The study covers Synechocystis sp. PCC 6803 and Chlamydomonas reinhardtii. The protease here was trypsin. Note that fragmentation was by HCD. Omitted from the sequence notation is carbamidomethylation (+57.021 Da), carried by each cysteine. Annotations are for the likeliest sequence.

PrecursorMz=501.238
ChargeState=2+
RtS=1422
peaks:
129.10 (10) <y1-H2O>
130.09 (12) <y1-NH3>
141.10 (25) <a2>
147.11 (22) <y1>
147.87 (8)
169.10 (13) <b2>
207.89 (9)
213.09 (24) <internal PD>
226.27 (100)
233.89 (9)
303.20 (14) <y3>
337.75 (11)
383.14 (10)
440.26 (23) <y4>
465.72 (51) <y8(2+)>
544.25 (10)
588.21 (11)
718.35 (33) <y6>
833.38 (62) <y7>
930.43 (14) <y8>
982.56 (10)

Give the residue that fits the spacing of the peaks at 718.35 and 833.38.
That is a gap of 115.03, so it matches aspartate (D) (residue mass 115.03).

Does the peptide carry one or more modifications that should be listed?
No, nothing to report.

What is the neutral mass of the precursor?
1000.461 Da, where the mass equals 2 times (m/z − 1.00728).

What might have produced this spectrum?
APDYDHGVK
Estimated confidence: very high, 99%
Next best: none

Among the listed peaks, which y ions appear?
y1, y3, y4, y6, y7 and y8.

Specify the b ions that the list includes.
b2.

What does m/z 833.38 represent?
The peak at m/z 833.38 is y7: the last 7 residues (DYDHGVK), charge 1+.

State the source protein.
alcohol dehydrogenase (adhE, Q1RS84, Chlamydomonas reinhardtii), residues 423 to 431; the same sequence is also encoded elsewhere (other genes: 1).